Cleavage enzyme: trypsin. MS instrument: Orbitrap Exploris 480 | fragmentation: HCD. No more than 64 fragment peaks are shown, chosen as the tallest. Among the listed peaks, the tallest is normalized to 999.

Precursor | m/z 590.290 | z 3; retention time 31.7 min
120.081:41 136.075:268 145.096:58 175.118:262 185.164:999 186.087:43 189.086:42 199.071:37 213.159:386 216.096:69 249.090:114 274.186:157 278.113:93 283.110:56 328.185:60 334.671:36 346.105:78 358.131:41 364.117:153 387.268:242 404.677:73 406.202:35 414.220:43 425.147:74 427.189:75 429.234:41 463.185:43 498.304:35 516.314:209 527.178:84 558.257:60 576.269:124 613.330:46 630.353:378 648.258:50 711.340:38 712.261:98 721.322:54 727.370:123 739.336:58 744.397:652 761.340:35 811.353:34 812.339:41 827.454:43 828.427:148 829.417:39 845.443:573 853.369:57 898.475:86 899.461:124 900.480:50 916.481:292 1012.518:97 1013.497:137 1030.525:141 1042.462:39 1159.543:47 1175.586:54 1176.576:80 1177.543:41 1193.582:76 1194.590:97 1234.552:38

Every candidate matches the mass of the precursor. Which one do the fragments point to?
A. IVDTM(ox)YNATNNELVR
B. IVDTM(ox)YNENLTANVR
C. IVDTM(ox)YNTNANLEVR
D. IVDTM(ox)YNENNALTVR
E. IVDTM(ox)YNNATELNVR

Candidate A. The b and y ion matches total 16 for A, 11 for B, 13 for C, 11 for D and 12 for E.

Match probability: 0.99
Identified fragments: 136.075 = Imm-Y | 175.118 = y1 | 185.164 = a2 | 186.087 = internal-NA | 213.159 = b2 | 216.096 = internal-TN | 249.090 = internal-TM(ox) | 274.186 = y2 | 278.113 = internal-YN | 328.185 = b3 | 346.105 = internal-DTM(ox)-H2O | 358.131 = internal-NNE | 364.117 = internal-DTM(ox) | 387.268 = y3 | 414.220 = y7-H2O++ | 425.147 = internal-M(ox)YN | 429.234 = b4 | 463.185 = internal-VDTM(ox) | 498.304 = y4-H2O | 516.314 = y4 | 527.178 = internal-DTM(ox)Y | 558.257 = b5-H2O | 576.269 = b5 | 613.330 = y5-NH3 | 630.353 = y5 | 711.340 = a6 | 721.322 = b6-H2O | 727.370 = y6-NH3 | 739.336 = b6 | 744.397 = y6 | 828.427 = y7-NH3 | 845.443 = y7 | 853.369 = b7 | 898.475 = y8-H2O | 899.461 = y8-NH3 | 916.481 = y8 | 1012.518 = y9-H2O | 1013.497 = y9-NH3 | 1030.525 = y9 | 1175.586 = y10-H2O | 1193.582 = y10 | 1194.590 = y10 isotope